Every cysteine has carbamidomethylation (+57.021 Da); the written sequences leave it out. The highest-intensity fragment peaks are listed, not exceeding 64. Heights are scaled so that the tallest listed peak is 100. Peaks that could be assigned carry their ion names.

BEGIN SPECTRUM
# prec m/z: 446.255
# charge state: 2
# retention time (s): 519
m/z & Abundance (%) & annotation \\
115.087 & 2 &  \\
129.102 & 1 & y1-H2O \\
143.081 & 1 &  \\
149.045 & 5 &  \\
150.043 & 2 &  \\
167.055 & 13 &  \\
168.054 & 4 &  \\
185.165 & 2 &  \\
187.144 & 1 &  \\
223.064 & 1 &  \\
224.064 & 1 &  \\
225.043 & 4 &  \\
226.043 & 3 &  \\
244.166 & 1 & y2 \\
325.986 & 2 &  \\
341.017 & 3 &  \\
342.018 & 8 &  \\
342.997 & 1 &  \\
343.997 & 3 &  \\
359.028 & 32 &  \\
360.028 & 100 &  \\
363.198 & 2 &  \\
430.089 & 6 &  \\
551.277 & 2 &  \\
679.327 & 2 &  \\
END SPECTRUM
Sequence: SPAHAIAPK (prob. 60%)
Measured neutral mass: 890.495 Da

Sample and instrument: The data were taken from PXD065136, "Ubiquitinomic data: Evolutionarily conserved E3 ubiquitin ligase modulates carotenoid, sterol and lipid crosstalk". The sample was sourced from Phaffia rhodozyma. Conditions of this sample: strain: CBS 6938; material: cells; time: 12 h culture; extract: K-ε-GG ubiquitin remnant peptide enrichment. Digested with trypsin. The spectra come from Q Exactive HF-X, and fragmentation was by HCD.